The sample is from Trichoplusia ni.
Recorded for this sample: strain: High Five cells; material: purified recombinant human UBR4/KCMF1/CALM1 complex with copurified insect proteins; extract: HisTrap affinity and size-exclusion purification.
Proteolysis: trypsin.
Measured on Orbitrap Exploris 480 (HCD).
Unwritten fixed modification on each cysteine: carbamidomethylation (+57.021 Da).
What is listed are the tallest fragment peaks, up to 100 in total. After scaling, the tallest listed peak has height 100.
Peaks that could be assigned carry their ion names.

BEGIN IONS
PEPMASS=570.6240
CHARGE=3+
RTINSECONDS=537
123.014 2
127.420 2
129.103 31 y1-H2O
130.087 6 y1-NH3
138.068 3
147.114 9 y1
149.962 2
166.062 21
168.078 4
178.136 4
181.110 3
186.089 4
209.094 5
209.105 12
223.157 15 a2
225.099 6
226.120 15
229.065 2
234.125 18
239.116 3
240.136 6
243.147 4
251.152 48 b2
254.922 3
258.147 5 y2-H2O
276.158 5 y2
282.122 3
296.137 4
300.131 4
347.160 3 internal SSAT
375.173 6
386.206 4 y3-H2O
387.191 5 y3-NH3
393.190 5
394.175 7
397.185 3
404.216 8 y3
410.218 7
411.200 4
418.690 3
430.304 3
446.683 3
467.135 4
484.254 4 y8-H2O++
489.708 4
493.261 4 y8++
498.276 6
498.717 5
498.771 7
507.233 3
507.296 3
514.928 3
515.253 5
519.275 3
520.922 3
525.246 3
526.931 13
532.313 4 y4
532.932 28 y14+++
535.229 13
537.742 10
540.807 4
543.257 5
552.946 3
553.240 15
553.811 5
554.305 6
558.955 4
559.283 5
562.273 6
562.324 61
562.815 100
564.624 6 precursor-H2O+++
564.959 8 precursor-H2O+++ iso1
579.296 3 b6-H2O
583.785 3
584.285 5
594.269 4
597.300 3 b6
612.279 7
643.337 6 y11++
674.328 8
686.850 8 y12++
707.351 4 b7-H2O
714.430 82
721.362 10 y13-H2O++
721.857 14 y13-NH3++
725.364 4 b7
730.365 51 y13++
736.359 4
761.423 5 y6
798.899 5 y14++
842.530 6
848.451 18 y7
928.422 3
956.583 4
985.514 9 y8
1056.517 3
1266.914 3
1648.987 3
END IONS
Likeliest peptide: LHSSATQHSTQKQEK (secure, 99%)
Mods: none
Formula: C70H116N24O26
Calculated mass: 1708.8493 Da
Mass error: +0.5 ppm
Share of listed intensity explained: 36%
Cleavages seen: 12 of 14
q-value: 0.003
Organism: Trichoplusia ni
Order not shown by the fragments: A5-T6, T10-Q11